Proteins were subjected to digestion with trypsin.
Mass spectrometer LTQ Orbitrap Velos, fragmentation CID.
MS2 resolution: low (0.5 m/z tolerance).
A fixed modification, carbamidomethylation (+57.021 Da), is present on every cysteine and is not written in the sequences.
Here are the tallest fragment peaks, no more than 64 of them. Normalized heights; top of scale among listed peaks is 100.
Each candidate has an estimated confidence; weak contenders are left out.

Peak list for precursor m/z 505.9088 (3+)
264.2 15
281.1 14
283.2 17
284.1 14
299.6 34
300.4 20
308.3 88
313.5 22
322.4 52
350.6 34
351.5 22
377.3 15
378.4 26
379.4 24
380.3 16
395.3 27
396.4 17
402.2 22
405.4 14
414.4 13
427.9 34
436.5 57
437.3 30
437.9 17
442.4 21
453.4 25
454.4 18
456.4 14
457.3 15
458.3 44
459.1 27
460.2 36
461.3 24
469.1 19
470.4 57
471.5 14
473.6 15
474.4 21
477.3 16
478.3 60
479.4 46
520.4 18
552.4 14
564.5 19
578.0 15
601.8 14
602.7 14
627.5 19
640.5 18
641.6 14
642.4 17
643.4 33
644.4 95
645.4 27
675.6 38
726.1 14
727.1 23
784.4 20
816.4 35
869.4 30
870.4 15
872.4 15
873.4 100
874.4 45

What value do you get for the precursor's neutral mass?
The m/z less the proton mass (1.00728), all multiplied by 3, is 1514.705 Da.

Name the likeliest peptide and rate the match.
R(+10.01)PGGQHGGDWSWR(+10.01) (0.99)

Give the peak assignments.
y3+: 458.3
y4+: 644.4
y6+: 816.4
y7+: 873.4
y12++: 675.6
b2+: 264.2
b6+: 643.4
b6++: 322.4
b7++: 350.6
b9+: 872.4
y4+ isotope: 645.4
y7+ isotope: 874.4